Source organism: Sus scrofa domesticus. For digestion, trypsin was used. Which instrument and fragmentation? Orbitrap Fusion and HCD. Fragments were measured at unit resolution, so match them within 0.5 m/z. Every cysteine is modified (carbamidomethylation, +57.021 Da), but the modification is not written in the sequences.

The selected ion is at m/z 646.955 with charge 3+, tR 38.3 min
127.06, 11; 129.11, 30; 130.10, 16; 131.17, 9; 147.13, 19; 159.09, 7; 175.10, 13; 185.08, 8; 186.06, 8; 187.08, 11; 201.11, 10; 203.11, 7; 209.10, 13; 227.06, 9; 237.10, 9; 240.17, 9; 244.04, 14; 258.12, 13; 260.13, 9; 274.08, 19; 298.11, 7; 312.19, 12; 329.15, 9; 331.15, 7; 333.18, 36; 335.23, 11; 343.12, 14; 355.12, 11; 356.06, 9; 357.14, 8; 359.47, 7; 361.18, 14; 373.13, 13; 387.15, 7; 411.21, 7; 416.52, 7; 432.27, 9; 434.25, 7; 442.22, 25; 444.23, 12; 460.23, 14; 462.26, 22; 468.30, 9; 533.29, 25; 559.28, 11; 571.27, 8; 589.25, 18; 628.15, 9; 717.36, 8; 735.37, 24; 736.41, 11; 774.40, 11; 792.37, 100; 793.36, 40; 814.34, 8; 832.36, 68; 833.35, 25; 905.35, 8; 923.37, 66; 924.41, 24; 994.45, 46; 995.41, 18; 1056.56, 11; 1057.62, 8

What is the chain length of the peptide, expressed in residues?
Peptide length = 18 residues.

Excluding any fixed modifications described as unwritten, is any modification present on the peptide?
The answer is no.

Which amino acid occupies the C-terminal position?
Lysine, i.e. K.

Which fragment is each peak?
792.37 (y8), 832.36 (b7 or b16^2), 923.37 (y9), 994.45 (y10), 793.36 (y8 iso1), 333.18 (y3), 129.11 (y1-18), 442.22 (b4-18), 533.29 (y5), 924.41 (y9 iso1), 735.37 (y7), 462.26 (y4), 147.13 (y1), 274.08 (b2), 589.25 (b5), 995.41 (y10 iso1), 343.12 (b3-18), 460.23 (b4), 361.18 (b3), 258.12 (y2-18), 444.23 (y4-18), 736.41 (y7 iso1), 432.27 (a4), 571.27 (b5-18), 814.34 (b7-18), 905.35 (y9-18)

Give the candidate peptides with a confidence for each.
LCSVEQDLAMGSDAEGEK (prob. 99%)

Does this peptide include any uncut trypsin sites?
None were missed.